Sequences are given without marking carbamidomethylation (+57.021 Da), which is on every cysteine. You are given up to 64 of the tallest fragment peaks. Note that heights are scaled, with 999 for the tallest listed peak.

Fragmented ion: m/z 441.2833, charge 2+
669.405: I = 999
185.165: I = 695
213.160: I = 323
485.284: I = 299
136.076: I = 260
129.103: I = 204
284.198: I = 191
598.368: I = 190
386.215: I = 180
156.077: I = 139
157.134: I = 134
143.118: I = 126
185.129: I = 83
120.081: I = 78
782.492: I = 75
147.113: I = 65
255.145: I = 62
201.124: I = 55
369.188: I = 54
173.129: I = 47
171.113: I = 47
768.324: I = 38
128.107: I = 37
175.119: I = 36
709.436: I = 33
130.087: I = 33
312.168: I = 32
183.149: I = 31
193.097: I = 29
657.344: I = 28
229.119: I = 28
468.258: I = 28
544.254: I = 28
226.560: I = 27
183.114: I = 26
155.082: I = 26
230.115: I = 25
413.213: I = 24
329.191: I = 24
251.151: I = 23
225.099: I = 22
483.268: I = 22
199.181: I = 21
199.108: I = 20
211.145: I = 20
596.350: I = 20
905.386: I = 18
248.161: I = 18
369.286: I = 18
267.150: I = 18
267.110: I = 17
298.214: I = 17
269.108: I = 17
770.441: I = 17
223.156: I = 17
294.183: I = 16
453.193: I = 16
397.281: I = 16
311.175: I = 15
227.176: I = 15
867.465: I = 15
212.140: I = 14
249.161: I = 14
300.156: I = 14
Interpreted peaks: 175.119 (y1 +R) | 329.191 (y3 +GP) | 386.215 (y4 +G) | 485.284 (y5 +V) | 598.368 (y6 +I) | 669.405 (y7 +A) | 782.492 (y8 +I) | 213.160 (b2 +VI) | 284.198 (b3 +A) | 397.281 (b4 +I) | 255.145 (y2-NH3) | 312.168 (y3-NH3) | 369.188 (y4-NH3) | 468.258 (y5-NH3) | 185.165 (a2) | 369.286 (a4) | 155.082 (int(GP)) | 157.134 (int(IA-CO)) | 185.129 (int(IA)) | 298.214 (int(IAI))
Suggested sequence: VIAIVGGPR
Confidence: 99%
Modifications: none
Monoisotopic mass: 880.5494 Da
Precursor error: +3.0 ppm
Matched intensity: 66%
Bonds covered: 7 of 8
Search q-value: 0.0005
Protein's organism: Fervidobacterium pennivorans
Neutral mass: 880.552 Da
Order taken from the database: G7-P8

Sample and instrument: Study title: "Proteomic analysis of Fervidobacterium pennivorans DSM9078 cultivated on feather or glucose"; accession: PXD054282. Species sampled: Fervidobacterium pennivorans DSM 9078. Sample conditions: strain: DSM 9078; genome: CP003260. Cleavage enzyme: trypsin. What were the spectra measured on? Orbitrap Exploris 480.